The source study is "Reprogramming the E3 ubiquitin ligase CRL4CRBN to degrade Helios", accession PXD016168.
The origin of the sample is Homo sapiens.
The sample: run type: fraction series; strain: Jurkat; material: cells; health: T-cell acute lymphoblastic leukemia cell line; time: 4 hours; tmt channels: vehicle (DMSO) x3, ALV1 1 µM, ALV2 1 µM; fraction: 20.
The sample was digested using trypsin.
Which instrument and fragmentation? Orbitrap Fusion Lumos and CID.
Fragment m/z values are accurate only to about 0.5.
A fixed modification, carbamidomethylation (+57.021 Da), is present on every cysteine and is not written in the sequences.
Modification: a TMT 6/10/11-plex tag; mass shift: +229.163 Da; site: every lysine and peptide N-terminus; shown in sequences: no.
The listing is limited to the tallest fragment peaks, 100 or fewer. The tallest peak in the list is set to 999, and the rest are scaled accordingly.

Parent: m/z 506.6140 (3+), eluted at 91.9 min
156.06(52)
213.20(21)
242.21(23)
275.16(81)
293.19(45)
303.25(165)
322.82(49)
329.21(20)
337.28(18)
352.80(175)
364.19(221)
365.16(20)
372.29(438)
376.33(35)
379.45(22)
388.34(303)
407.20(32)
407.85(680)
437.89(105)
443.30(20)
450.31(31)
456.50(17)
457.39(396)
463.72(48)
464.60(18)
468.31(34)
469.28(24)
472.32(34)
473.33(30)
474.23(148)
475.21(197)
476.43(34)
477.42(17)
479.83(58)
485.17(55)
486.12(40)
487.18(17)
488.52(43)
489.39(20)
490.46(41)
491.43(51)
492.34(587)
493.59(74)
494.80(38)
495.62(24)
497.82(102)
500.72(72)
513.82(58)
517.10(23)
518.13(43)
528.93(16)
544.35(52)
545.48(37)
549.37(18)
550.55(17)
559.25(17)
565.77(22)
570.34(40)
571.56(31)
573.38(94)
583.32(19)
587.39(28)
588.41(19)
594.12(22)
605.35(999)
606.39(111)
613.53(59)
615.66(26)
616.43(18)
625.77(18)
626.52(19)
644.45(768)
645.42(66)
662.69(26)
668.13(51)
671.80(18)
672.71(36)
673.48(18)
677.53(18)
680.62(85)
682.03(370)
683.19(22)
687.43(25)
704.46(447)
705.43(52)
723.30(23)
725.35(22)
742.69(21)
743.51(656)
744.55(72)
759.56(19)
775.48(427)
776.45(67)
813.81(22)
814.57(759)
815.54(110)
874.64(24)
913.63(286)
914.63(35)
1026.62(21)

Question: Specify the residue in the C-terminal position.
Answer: Histidine (H).

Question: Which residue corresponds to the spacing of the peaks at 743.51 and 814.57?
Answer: For a gap of 71.06, the match is alanine (A), with residue mass 71.04.

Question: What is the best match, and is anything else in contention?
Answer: VDEAVAVLQAHH, 0.99

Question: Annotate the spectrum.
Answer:
156.06,y1
275.16,y2-H2O
293.19,y2
303.25,y5^2+
352.80,y6^2+
364.19,y3
365.16,y3 M+1
372.29,b5^2+
388.34,y7^2+
407.85,b6^2+
437.89,y8^2+
457.39,b7^2+
474.23,y4-H2O
475.21,y4-NH3
492.34,y4
573.38,b3
605.35,y5
606.39,y5 M+1
644.45,b4
645.42,b4 M+1
682.03,b11^2+
704.46,y6
705.43,y6 M+1
743.51,b5
744.55,b5 M+1
775.48,y7
776.45,y7 M+1
814.57,b6
815.54,b6 M+1
874.64,y8
913.63,b7
914.63,b7 M+1
1026.62,b8